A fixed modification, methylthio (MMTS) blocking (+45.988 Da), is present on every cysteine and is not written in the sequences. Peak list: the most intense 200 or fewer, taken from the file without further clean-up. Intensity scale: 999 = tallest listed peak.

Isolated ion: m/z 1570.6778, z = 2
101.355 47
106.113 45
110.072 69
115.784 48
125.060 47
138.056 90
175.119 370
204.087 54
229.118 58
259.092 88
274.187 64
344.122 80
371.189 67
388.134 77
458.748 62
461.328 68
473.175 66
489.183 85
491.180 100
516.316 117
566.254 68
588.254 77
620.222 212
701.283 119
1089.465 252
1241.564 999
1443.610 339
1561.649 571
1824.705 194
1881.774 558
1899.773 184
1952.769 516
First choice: MTEEEVEQLVAGHEDSN[Deamidated]GCINYEELVR, good
Modified residues: deamidation on N17; Backbone bonds with an ion: 8 of 26; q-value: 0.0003; Source protein: Myosin light polypeptide 6 (MYL6, P02607); Position in protein: 120-146; Species: Gallus gallus; Measured neutral mass: 3139.341 Da; Stretches of unproven order: M1-E4, V6-A11, G12-D15, S16-N17, G18-E23, E24-L25
Marked peaks: 110.072 imm H | 175.119 y1 | 229.118 int EV | 259.092 int EE | 274.187 y2 | 371.189 int EQL | 388.134 int EEE | 489.183 int TEEE | 491.180 b4 | 516.316 y4 | 620.222 b5 | 701.283 b6-H2O | 1241.564 y10 | 1443.610 y12 | 1881.774 y16

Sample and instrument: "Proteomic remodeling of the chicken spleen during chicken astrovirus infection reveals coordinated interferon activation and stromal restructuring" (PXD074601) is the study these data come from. Sample from Gallus gallus. Spleen homogenized in SDS buffer, FASP digestion with trypsin/LysC after TCEP reduction and MMTS alkylation; nanoAcquity UPLC RP-18 160 min gradient, Q Exactive, data-dependent top-12 MS/MS, label-free quantification. The sample: strain: specific-pathogen-free White Leghorn; material: spleen; time: 4 days post-infection. Enzymatic digestion was performed using trypsin. The instrument used was Q Exactive.